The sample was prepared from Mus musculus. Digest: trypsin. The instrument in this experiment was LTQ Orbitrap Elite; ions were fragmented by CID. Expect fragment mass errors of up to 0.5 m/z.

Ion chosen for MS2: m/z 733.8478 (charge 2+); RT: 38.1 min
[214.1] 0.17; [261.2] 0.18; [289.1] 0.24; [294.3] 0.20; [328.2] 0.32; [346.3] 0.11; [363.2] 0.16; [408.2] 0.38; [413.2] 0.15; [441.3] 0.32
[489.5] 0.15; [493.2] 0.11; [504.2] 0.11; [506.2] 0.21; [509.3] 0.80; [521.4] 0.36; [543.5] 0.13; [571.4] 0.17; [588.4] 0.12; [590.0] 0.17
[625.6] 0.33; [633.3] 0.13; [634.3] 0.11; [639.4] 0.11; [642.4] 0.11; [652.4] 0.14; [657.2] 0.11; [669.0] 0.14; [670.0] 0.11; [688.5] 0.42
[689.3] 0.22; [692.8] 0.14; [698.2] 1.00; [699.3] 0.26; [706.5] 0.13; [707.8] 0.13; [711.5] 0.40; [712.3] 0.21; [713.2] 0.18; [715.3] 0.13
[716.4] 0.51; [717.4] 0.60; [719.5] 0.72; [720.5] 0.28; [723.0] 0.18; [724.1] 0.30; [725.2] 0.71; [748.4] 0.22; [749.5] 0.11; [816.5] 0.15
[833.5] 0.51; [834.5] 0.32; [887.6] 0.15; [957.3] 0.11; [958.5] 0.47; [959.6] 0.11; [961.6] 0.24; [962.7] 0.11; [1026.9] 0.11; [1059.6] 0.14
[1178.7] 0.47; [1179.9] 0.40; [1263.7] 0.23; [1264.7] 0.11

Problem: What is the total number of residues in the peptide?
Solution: Number of residues: 13.

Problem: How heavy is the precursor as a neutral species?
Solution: 1465.681 Da, found by subtracting 1.00728 from the m/z and multiplying the difference by 2.

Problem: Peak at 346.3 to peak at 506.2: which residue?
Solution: The spacing comes out at 159.9. That corresponds to cysteine (C) with carbamidomethylation, residue mass 160.0.

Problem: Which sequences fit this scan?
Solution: (+57.02)-C(+57.02)AGC(+57.02)KNPITGFGK (0.90)

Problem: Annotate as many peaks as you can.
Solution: 261.2: a2; 289.1: b2; 328.2: b3-18; 346.3: b3; 408.2: y4; 506.2: b4; 509.3: y5; 590.0: y11^2; 625.6: y12^2; 634.3: b5; 719.5: y7; 720.5: y7 13C; 725.2: prec-18^2; 748.4: b6; 749.5: b6 13C; 833.5: y8; 834.5: y8 13C; 958.5: b8; 959.6: b8 13C; 961.6: y9; 962.7: y9 13C; 1059.6: b9; 1178.7: y11; 1179.9: y11 13C; 1263.7: b11; 1264.7: b11 13C

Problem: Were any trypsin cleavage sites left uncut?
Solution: 1 found, after K5.